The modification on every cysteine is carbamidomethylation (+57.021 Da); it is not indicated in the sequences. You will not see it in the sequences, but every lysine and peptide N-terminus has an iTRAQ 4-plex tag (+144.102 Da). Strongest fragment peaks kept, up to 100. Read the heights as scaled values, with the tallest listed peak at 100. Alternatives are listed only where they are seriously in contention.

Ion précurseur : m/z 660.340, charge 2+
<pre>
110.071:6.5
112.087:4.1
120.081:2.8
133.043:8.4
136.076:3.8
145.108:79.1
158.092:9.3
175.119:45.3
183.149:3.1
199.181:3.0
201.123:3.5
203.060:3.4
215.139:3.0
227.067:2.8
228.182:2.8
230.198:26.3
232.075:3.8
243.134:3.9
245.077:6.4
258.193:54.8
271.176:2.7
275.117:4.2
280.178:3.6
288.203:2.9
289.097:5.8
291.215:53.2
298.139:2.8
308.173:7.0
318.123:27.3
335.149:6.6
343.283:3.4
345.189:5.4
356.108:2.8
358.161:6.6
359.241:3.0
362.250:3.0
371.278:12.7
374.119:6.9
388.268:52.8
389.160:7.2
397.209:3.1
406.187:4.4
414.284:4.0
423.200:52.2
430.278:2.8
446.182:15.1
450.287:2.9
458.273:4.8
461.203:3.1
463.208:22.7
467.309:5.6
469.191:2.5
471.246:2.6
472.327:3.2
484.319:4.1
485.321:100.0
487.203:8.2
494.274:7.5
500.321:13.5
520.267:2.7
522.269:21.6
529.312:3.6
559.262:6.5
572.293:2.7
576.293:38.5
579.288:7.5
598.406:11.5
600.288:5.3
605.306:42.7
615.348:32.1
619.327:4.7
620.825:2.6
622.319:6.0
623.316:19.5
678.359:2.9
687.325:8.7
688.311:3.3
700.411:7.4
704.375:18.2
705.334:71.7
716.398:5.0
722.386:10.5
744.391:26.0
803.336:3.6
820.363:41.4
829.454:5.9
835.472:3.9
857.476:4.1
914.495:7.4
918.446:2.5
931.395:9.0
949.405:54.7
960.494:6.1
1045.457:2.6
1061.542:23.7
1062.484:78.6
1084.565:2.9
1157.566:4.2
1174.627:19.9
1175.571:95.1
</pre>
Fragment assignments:
| m/z | ion |
|---|---|
| 175.119 | y1+ |
| 335.149 | y2+ |
| 406.187 | y3+ |
| 463.208 | y4+ |
| 576.293 | y5+ |
| 705.334 | y6+ |
| 820.363 | y7+ |
| 949.405 | y8+ |
| 1062.484 | y9+ |
| 258.193 | b1+ |
| 371.278 | b2+ |
| 500.321 | b3+ |
| 615.348 | b4+ |
| 744.391 | b5+ |
| 857.476 | b6+ |
| 914.495 | b7+ |
| 158.092 | y1-NH3+ |
| 318.123 | y2-NH3+ |
| 389.160 | y3-NH3+ |
| 446.182 | y4-NH3+ |
| 559.262 | y5-NH3+ |
| 687.325 | y6-H2O+ |
| 688.311 | y6-NH3+ |
| 803.336 | y7-NH3+ |
| 931.395 | y8-H2O+ |
| 1045.457 | y9-NH3+ |
| 230.198 | a1+ |
| 343.283 | a2+ |
| 472.327 | a3+ |
| 716.398 | a5+ |
| 215.139 | int(IE-CO) |
| 227.067 | int(ED-H2O) |
| 232.075 | int(AC) |
| 243.134 | int(IE) |
| 245.077 | int(ED) |
| 289.097 | int(GAC) |
| 356.108 | int(EDE-H2O) |
| 358.161 | int(IED) |
| 374.119 | int(EDE) |
| 487.203 | int(IEDE) |
| 112.087 | Imm-R-NH3 |
| 133.043 | Imm-C(cam) |
| 145.108 | tag ion |
Plausible peptides:
#1 LIEDEIGACR - firm
Mods: only the fixed ones; Molecular formula: C52[13C]3H94N15[15N]O19S; Intensity explained: 53%; Bond coverage: 9 of 9; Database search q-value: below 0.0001; Residues whose order the peaks leave open: none

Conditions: Origin (species): Mus musculus. Experimental condition: material: sperm; itraq mix: Cmtm4 knockout and wild type. Proteins were proteolysed with trypsin. Which instrument? Q Exactive.